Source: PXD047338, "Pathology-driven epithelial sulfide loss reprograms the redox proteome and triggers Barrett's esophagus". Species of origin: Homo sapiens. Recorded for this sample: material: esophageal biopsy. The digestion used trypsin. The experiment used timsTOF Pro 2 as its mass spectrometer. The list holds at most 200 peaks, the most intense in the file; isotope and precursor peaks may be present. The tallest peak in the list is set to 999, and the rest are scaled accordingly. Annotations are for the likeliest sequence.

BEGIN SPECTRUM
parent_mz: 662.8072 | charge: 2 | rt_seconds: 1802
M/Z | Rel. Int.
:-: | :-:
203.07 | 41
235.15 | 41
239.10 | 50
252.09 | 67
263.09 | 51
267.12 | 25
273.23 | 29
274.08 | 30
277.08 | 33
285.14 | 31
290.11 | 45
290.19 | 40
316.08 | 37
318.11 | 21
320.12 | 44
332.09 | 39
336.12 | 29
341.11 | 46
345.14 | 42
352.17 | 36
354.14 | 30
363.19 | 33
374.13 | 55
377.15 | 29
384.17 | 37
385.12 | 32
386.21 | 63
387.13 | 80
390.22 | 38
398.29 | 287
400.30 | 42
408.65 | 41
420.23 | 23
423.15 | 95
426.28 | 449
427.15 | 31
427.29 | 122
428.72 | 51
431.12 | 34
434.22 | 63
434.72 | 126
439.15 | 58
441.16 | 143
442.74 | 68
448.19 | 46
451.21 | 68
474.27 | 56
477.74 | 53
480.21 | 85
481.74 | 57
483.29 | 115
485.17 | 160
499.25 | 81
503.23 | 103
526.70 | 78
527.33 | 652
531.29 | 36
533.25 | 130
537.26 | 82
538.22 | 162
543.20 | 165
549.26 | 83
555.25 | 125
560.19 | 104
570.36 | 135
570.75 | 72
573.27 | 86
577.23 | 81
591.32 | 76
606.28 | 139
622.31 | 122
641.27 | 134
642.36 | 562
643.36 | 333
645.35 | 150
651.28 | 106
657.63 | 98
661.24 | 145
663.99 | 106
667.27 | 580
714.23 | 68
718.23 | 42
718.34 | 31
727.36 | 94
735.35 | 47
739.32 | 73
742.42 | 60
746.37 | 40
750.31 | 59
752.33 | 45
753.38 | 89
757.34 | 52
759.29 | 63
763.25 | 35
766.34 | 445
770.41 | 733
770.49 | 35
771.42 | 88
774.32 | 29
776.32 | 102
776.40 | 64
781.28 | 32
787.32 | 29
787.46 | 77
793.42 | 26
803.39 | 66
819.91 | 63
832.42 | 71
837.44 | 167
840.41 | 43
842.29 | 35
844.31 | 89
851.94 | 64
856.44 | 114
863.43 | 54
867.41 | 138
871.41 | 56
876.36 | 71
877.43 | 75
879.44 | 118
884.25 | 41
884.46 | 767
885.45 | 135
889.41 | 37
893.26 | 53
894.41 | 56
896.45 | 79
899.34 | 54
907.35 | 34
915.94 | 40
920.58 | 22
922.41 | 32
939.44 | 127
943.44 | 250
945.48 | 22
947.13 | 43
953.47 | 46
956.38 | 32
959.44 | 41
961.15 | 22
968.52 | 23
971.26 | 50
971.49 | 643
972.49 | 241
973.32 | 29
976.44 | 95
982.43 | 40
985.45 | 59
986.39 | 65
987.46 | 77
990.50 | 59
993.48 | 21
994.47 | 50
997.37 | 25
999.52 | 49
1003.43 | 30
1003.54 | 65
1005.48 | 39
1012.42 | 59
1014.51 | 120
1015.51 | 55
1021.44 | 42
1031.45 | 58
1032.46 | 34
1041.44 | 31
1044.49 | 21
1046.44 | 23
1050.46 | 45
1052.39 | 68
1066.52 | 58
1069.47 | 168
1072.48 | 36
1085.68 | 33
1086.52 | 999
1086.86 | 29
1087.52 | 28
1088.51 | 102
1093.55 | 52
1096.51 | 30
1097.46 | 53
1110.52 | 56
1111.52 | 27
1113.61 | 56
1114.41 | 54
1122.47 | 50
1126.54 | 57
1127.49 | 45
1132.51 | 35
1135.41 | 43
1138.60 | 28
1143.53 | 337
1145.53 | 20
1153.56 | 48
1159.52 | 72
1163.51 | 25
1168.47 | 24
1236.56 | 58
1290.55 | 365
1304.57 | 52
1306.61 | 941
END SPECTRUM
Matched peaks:
y(2) +GY: 239.10
y(4) +SD: 441.16
y(8): 899.34
y(9) +I: 1012.42
b(4): 426.28
b(5) +T: 527.33
b(6) +D: 642.36
b(7) +Q: 770.41
b(8) +N: 884.46
b(9) +S: 971.49
b(10) +D: 1086.52
b(11) +G: 1143.53
y(3)-H2O: 336.12
y(4)-H2O: 423.15
b(7)-NH3: 753.38
b(8)-NH3++: 434.22
b(9)-H2O: 953.47
a(4): 398.29
a(7): 742.42
int. TDQ: 345.14
int. NSDG: 374.13
b(4) isotope: 427.29
b(6) isotope: 643.36
b(7) isotope: 771.42
b(9) isotope: 972.49
b(10) isotope: 1087.52
Peptide candidates:
- RGVITDQNSDGY (0.99)
PTMs: none
Calculated monoisotopic mass: 1323.6055 Da
Precursor mass error: -4.3 ppm
Bond coverage: 9 of 11
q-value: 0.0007
Taxon: Homo sapiens
Precursor neutral mass: 1323.600 Da
Peptide ends: one end was not made by the enzyme
Order taken from the database: R1-V3